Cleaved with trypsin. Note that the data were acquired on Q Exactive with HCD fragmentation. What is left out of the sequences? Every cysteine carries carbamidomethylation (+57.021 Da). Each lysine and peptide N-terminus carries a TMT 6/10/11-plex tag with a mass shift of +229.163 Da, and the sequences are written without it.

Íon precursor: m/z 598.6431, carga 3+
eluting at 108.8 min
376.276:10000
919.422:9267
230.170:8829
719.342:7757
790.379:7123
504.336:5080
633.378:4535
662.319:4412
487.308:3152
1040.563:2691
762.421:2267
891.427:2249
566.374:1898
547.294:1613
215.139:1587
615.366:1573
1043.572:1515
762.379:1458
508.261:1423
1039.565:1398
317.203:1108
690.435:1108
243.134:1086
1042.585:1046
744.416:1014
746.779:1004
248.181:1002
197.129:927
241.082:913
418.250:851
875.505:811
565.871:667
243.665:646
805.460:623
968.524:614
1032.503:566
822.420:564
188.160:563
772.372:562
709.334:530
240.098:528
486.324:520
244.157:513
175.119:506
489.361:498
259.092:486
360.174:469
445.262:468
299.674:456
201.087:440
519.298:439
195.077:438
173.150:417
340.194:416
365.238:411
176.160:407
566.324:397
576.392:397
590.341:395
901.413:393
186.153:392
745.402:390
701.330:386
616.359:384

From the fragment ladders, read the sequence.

Precursor neutral mass is 1792.907 Da (m/z 598.6431, charge state 3+).

y series, read from the C-terminus, beginning at water plus a proton (19.018):
y1 376.276: +357.258 = K(+229.16)
y2 504.336: +128.060 = Q
y3 633.378: +129.042 = E
y4 762.421: +129.043 = E
y5 875.505: +113.084 = L/I
Taking the last y ion from MH+ leaves 918.41 = an unresolved gap

b series, N-terminal end first, starting from the mass of a proton (1.007):
b1 317.203: +316.196 = S with the terminal +229.16
b2 418.250: +101.047 = T
b3 547.294: +129.044 = E
b4 662.319: +115.025 = D
b5 719.342: +57.023 = G
b6 790.379: +71.037 = A
b7 919.422: +129.043 = E
b8 1032.503: +113.081 = L/I

STEDGAELEEQK matches; calculated mass 1792.910 Da. These steps cannot tell L from I.

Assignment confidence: 0.99
Fragment assignments:
376.28: y1
504.34: y2
633.38: y3
762.42: y4
875.51: y5
317.20: b1
418.25: b2
547.29: b3
662.32: b4
719.34: b5
790.38: b6
919.42: b7
1032.50: b8
486.32: y2-H2O
487.31: y2-NH3
244.16: y2-NH3(2+)
615.37: y3-H2O
744.42: y4-H2O
701.33: b5-H2O
772.37: b6-H2O
901.41: b7-H2O
519.30: a3
762.38: a6
891.43: a7
201.09: int. AE
215.14: int. EL-CO
241.08: int. EE-H2O
243.13: int. EL
259.09: int. EE
230.17: cleaved tag